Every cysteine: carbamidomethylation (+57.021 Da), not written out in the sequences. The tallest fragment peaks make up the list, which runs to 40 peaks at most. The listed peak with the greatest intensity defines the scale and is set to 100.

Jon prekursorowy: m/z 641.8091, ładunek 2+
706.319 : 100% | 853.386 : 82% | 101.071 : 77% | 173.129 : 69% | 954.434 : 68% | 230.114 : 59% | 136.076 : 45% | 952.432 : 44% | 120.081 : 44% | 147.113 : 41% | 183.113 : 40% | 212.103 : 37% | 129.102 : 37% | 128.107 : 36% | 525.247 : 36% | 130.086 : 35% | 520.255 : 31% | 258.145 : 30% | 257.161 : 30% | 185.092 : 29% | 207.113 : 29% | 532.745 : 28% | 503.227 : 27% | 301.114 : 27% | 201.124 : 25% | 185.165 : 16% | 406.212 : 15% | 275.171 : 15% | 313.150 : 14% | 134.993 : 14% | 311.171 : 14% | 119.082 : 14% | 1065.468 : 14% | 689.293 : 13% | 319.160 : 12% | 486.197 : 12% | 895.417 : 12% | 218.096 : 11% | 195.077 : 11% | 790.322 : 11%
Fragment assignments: 147.11: y1, 275.17: y2, 406.21: y3, 520.26: y4, 706.32: y6, 853.39: y7, 954.43: y8, 201.12: b2, 129.10: y1-H2O, 130.09: y1-NH3, 257.16: y2-H2O, 258.15: y2-NH3, 503.23: y4-NH3, 689.29: y6-NH3, 1065.47: y9-NH3, 532.75: y9-H2O^2+, 183.11: b2-H2O, 311.17: b3-H2O, 173.13: a2, 212.10: internal TQ-H2O, 230.11: internal TQ, 301.11: internal GEN, 101.07: imm. Q, 120.08: imm. F
Putative peptide: VTQTFGENMQK
Confidence: very high
Competing matches: none close
PTMs: none | Chemical formula: C54H87N15O19S | Calculated mass: 1281.6023 Da | Precursor error: +1.0 ppm | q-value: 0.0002 | Organism: Mus musculus | Neutral mass: 1281.604 Da | Order taken from the database: V1-T2, G6-E7

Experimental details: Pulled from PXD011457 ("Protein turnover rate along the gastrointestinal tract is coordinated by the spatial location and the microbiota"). Species: Mus musculus. Sample details: fraction: SAX fraction pH 11. Peptides were generated by digestion with trypsin. Fragmented using HCD.